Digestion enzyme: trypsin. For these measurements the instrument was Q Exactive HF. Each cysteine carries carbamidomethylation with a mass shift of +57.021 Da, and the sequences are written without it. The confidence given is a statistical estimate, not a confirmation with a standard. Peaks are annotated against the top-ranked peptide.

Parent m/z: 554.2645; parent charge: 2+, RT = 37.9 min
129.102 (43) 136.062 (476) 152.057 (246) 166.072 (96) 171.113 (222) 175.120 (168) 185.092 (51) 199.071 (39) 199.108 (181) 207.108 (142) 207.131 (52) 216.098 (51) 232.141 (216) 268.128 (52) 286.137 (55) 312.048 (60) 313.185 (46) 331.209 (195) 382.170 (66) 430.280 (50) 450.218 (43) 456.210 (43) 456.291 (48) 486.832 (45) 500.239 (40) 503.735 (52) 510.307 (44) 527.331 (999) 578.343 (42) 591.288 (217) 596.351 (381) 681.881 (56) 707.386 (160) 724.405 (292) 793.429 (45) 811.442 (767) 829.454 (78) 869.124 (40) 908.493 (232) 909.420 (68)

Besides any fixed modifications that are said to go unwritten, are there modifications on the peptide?
Yes, as follows: phosphorylation on S5.

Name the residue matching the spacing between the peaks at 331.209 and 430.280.
With a residue mass of 99.068, valine (V) matches the gap of 99.071.

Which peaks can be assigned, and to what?
175.120 y1, 232.141 y2, 331.209 y3, 430.280 y4, 527.331 y5, 909.420 y8, 503.735 y9^2, 199.108 b2, 286.137 b3, 510.307 y5-17, 596.351 y6-98, 724.405 y7-98, 811.442 y8-98, 908.493 y9-98, 268.128 b3-18, 171.113 a2, 185.092 internal PS, 216.098 internal SQ

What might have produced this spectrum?
TPSQS(+79.97)PVVGR [99%]

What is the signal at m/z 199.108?
m/z 199.108 is labelled b2, which refers to the first 2 residues (TP), charge 1+.

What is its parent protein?
Arf-GAP domain and FG repeat-containing protein 1 (Agfg1, Q8K2K6), residues 177 to 186.